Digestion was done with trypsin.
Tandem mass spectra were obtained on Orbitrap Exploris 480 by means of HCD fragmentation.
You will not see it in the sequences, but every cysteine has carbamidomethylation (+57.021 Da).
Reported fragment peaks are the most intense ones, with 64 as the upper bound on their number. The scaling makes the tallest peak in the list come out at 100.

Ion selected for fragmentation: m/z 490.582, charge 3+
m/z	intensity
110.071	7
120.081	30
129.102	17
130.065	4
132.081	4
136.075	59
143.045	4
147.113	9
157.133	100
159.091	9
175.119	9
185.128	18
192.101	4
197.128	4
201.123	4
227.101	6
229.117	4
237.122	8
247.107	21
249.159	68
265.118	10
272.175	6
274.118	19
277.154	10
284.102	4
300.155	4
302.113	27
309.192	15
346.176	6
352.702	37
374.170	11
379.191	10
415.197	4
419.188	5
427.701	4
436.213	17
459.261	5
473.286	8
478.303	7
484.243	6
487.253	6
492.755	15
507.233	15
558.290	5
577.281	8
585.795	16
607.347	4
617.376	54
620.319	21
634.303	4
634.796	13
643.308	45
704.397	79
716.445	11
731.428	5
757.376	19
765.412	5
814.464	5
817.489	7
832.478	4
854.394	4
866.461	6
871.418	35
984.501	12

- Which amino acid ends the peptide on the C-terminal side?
  Arginine, R.

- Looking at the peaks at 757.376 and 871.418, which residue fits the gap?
  The difference is 114.042, which corresponds to asparagine (N), residue mass 114.043.

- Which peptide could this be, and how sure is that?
  * AIDWINHLNMSR [confident]

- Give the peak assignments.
  110.071 imm H
157.133 a2
159.091 imm W
175.119 y1
185.128 b2
300.155 b3
379.191 y6 2+
415.197 internal IDW
427.701 y7-NH3 2+
436.213 y7 2+
484.243 y8-NH3 2+
492.755 y8 2+
507.233 y4
577.281 y9-NH3 2+
585.795 y9 2+
620.319 y5
634.303 y10-H2O 2+
634.796 y10-NH3 2+
643.308 y10 2+
757.376 y6
854.394 y7-NH3
871.418 y7
984.501 y8